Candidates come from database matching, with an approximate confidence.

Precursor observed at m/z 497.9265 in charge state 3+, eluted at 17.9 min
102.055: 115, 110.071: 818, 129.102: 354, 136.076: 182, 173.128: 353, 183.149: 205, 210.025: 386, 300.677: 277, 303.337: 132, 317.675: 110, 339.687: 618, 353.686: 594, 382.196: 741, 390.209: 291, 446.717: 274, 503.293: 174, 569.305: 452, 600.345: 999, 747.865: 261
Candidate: TVRPDHGEPIGRGT [probable, 90%]
Share of listed intensity explained: 69%
Cleavages seen: 6 of 13
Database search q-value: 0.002
Peptide ends: one end was not made by the enzyme
Residues the ladder does not order: T1-D5, G11-T14
Peak assignments: 102.055: y1-H2O, 110.071: Imm-H, 173.128: a2, 300.677: y6 2+, 353.686: b6 2+, 382.196: b7 2+, 390.209: y4, 446.717: b8 2+, 503.293: y5, 569.305: b5, 600.345: y6

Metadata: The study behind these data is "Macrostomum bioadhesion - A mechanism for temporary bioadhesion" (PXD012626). The sample was sourced from Macrostomum lignano. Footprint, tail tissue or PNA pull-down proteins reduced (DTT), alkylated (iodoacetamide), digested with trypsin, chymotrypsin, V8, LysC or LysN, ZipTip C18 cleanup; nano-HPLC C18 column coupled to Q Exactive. Recorded for this sample: strain: DV1; material: adhesive footprints. Proteolysis was carried out with chymotrypsin. The spectra come from Q Exactive, and fragmentation was by HCD.